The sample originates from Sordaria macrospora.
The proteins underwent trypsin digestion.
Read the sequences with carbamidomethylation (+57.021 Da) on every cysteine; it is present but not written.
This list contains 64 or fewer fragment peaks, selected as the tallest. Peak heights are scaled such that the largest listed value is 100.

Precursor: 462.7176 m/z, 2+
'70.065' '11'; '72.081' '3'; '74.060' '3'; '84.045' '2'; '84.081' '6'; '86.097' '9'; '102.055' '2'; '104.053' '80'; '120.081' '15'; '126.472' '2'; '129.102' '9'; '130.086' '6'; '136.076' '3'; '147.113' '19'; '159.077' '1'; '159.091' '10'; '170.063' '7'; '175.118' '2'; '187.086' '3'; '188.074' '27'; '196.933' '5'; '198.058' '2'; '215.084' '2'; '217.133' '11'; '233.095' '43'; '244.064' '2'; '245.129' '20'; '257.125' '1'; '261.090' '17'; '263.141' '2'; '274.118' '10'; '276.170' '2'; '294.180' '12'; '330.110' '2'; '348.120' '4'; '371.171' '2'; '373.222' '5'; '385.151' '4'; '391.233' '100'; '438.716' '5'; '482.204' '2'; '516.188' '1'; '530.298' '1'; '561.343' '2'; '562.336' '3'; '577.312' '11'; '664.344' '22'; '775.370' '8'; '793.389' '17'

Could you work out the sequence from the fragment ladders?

Precursor record: m/z 462.7176 | charge 2+ | neutral mass 923.421 Da.

y series (read from the C-terminus; start 19.018, water plus a proton):
y1 147.113: +128.095 = K
y2 294.180: +147.067 = F
y3 391.233: +97.053 = P
y4 577.312: +186.079 = W
y5 664.344: +87.032 = S
y6 793.389: +129.045 = E
Interval from the last y ion to the full peptide (MH+): 131.04 = M

b ions: N-terminus first, starting mass one proton (1.007):
b2 261.090: +260.083 = a mass that would fit E + M
b3 348.120: +87.030 = S

The peptide that matches is MESWPFK, with a calculated mass of 923.421 Da.

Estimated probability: 99%
Fragment matches: 391.233 -> y(3)+, 104.053 -> M immonium, 233.095 -> a(2)+, 664.344 -> y(5)+, 245.129 -> int. PF, 147.113 -> y(1)+, 261.090 -> b(2)+, 793.389 -> y(6)+, 120.081 -> F immonium, 294.180 -> y(2)+, 70.065 -> P immonium, 217.133 -> int. PF-CO, 577.312 -> y(4)+, 274.118 -> int. SW, 159.091 -> W immonium, 129.102 -> y(1)-H2O+, 775.370 -> y(6)-H2O+, 84.081 -> K-NH3 immonium, 130.086 -> y(1)-NH3+, 373.222 -> y(3)-H2O+, 348.120 -> b(3)+, 371.171 -> int. SWP, 276.170 -> y(2)-H2O+, 330.110 -> b(3)-H2O+, 84.045 -> E-H2O immonium, 102.055 -> E immonium, 516.188 -> b(4)-H2O+